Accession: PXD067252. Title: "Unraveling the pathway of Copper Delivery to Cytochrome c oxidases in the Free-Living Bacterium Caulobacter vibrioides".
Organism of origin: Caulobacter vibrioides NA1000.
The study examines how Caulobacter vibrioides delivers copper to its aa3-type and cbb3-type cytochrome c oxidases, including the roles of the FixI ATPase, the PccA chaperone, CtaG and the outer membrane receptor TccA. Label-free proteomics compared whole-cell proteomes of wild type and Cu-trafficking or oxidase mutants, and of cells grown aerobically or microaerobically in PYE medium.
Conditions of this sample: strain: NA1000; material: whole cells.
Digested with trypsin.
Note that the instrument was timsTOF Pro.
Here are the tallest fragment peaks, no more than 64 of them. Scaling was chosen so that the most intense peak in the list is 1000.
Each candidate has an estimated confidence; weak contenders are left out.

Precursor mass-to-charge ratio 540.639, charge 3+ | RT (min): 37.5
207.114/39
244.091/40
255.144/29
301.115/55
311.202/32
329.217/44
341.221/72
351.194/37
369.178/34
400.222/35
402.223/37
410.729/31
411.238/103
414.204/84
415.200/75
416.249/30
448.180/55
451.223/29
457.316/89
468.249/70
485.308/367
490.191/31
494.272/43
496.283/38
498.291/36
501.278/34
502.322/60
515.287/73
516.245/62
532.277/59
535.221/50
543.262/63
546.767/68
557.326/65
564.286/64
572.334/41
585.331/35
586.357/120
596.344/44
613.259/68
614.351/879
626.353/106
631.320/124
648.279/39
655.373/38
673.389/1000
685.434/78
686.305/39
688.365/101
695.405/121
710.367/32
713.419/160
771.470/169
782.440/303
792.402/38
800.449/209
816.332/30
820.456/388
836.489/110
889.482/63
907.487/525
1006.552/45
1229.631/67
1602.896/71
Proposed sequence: KSIGVEVSFGNEILK
Confidence in the match: 99%
Elemental formula: C73H122N18O23
Calculated monoisotopic mass: 1618.8930 Da
Protein: Aspartate-semialdehyde dehydrogenase (asd, A0A0H3C356)
Residues: 39-53
Protein's organism: Caulobacter vibrioides
Fragment matches: 502.322 [y4]; 673.389 [y6]; 820.456 [y7]; 410.729 [y7++]; 907.487 [y8]; 1006.552 [y9]; 329.217 [b3]; 485.308 [b5]; 614.351 [b6]; 713.419 [b7]; 800.449 [b8]; 655.373 [y6-H2O]; 402.223 [y7-NH3++]; 889.482 [y8-H2O]; 596.344 [b6-H2O]; 695.405 [b7-H2O]; 782.440 [b8-H2O]; 457.316 [a5]; 586.357 [a6]; 244.091 [internal NE]; 301.115 [internal GNE]; 448.180 [internal FGNE]